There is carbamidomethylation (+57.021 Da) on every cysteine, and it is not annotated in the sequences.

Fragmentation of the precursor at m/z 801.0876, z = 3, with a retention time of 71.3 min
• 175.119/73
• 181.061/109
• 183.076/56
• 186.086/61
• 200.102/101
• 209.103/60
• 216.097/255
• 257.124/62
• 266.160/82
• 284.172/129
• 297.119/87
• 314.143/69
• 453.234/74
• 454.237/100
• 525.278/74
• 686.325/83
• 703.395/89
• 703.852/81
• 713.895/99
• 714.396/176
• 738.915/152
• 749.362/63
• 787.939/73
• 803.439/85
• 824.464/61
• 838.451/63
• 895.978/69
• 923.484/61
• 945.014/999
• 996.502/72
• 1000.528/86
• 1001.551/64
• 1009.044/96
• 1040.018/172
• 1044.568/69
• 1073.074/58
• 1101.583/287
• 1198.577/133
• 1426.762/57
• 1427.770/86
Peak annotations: y(1) = 175.12 | b(2)-NH3 = 183.08 | int. QG = 186.09 | b(2) = 200.10 | b(3) = 257.12 | b(4)-NH3 = 297.12 | b(4) = 314.14 | y(13)++ = 703.40 | y(14)++ = 738.92 | y(15)++ = 803.44 | y(18)++ = 945.01 | y(19)-NH3++ = 1000.53 | y(19)++ = 1009.04 | y(20)++ = 1044.57 | y(21)++ = 1073.07 | y(22)++ = 1101.58
Matches:
* AQGGAQPSVEAPAPPRPTATQLTR (confidence 90%)
Mods: none
Monoisotopic mass: 2400.2510 Da
Bonds covered: 9 of 23
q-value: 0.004
Protein's organism: Mus musculus
Measured neutral mass: 2400.241 Da

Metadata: Organism: Mus musculus. Sample conditions: genotype: wild type. Peptides were produced with trypsin as the protease. Which instrument and fragmentation? Q Exactive Plus and HCD.